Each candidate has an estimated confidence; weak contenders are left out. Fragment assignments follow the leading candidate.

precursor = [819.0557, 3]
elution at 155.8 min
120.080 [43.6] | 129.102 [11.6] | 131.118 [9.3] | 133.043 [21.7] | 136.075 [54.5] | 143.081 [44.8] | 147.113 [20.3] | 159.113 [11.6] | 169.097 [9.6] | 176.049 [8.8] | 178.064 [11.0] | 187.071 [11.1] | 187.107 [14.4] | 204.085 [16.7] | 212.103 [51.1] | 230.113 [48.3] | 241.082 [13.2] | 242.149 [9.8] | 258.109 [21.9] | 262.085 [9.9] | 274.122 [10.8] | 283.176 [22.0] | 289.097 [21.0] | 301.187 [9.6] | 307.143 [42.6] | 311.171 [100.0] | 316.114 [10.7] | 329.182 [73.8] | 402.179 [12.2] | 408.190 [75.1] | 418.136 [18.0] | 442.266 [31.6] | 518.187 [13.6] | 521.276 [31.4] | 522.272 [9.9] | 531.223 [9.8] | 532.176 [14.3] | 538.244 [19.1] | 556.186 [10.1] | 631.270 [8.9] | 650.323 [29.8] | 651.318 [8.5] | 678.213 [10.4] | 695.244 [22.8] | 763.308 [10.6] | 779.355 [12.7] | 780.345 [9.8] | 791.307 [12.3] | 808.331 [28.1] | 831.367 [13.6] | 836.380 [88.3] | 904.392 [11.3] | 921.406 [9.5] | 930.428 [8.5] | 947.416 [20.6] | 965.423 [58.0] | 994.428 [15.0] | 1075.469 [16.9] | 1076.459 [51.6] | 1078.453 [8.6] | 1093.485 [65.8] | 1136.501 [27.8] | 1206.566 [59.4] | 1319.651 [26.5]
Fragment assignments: 311.171 [b3-H2O]; 836.380 [y7]; 408.190 [y3]; 329.182 [b3]; 1093.485 [y9]; 1206.566 [y10]; 965.423 [y8]; 136.075 [immonium Y]; 1076.459 [y9-NH3]; 212.103 [b2-H2O]; 230.113 [b2]; 143.081 [b1]; 307.143 [y2]; 442.266 [b4]; 521.276 [y4]; 650.323 [y5]; 1136.501 [b9]; 1319.651 [y11]; 258.109 [int QE]; 133.043 [immonium C(cam)]; 289.097 [int C(+57.02)Q]; 947.416 [y8-H2O]; 147.113 [y1]; 538.244 [y9-H2O++]; 418.136 [int C(+57.02)QE]; 1075.469 [y9-H2O]; 187.107 [int SV]; 779.355 [y6]; 402.179 [int LC(+57.02)Q]; 129.102 [y1-H2O]; 159.113 [int SV-CO]; 187.071 [int EG]; 274.122 [int LC(+57.02)]; 316.114 [int EGE]; 262.085 [int TC(+57.02)]; 531.223 [int LC(+57.02)QE]; 242.149 [int IQ]; 169.097 [int SV-H2O]; 301.187 [a3]; 651.318 [y11-H2O++]
Peptide matches:
  (+43.01)-VSVLC(+57.02)QENYLIQEGEEITC(+57.02)K | fairly high, 90%
Modifications: carbamylation on the N-terminus, carbamidomethylation on C5 and carbamidomethylation on C19; Chemical formula: C103H167N27O38S2; Calculated monoisotopic mass: 2454.1407 Da; Explained intensity: 79%; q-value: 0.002; Protein: Complement factor H (CFH, P08603); Protein positions: 835-854; Protein's organism: Homo sapiens

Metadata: Taxon: Homo sapiens. Recorded for this sample: material: L-PRF conditioned medium; extract: conditioned medium, 3 kDa ultrafiltration. The digest was prepared with trypsin. Acquisition details: instrument LTQ Orbitrap Elite, fragmentation HCD.